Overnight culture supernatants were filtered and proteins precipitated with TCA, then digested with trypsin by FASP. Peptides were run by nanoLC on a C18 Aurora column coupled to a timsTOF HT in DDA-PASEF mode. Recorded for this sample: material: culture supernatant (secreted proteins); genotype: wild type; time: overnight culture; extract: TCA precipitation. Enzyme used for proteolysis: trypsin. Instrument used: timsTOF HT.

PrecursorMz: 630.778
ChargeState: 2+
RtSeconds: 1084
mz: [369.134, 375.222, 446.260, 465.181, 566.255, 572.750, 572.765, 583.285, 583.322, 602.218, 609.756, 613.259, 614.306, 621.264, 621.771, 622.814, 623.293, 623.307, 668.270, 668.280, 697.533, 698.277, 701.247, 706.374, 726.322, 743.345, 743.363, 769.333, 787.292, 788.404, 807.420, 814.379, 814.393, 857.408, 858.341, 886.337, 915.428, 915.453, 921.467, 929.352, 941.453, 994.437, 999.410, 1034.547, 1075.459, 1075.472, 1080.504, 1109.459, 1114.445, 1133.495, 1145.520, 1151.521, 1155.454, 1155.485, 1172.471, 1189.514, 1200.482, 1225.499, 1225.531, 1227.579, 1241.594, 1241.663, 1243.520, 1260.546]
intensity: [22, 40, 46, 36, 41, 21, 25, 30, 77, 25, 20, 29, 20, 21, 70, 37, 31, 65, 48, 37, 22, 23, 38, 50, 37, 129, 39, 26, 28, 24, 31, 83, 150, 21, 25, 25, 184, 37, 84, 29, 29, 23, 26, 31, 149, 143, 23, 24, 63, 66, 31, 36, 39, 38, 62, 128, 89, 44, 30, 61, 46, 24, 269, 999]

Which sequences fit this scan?
ANC(+57.02)TAC(+57.02)HALDK (firm, 99%)

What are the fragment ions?
internal AC(+57.02)H 369.13
y3+ 375.22
y4+ 446.26
y5+ 583.32
p-H2O++ 621.77
y6-NH3+ 726.32
y6+ 743.35
y7+ 814.39
a8+ 858.34
b8+ 886.34
y8+ 915.43
b9+ 999.41
y9+ 1075.47
b10+ 1114.45
y10-NH3+ 1172.47
y10+ 1189.51
p+ 1260.55